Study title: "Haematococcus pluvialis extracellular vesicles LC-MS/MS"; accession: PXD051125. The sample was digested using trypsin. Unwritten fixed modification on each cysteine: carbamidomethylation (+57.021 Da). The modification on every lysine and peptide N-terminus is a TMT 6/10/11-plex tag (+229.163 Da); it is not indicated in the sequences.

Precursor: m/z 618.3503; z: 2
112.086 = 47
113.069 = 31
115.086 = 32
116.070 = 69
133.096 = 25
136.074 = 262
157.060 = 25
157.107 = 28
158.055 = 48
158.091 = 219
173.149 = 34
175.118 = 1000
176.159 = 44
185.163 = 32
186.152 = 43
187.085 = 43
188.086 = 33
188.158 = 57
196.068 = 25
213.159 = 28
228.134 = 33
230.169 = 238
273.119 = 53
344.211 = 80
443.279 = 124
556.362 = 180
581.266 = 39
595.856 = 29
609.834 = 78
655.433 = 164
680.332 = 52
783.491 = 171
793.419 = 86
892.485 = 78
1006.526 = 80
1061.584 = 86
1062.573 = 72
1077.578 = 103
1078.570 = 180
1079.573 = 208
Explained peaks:
- 175.118: y1 +R
- 581.266: y4 +QYD
- 680.332: y5 +V
- 793.419: y6 +L
- 892.485: y7 +V
- 344.211: b1 +N
- 443.279: b2 +V
- 556.362: b3 +L
- 655.433: b4 +V
- 783.491: b5 +Q
- 1061.584: b7 +YD
- 157.107: y1-H2O
- 158.091: y1-NH3
- 273.119: y2-NH3
- 609.834: precursor-NH3^2+
- 185.163: internal VL-CO
- 213.159: internal VL
- 228.134: internal VQ
- 112.086: immonium R-NH3
- 136.074: immonium Y
- 230.169: tag ion
Putative IDs: {"NVLVQYDR": "99%"}
Modifications: only the fixed ones; Chemical formula: C52[13C]4H91N14[15N]O16; Calculated monoisotopic mass: 1234.6873 Da; Precursor error: -1.0 ppm; Share of listed intensity explained: 72%; Bond coverage: 6 of 7; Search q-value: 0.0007; Source protein: Peptidase A1 domain-containing protein (HaLaN_23580, A0A6A0A1R3); Measured neutral mass: 1234.686 Da; Residues the ladder does not order: Y6-D7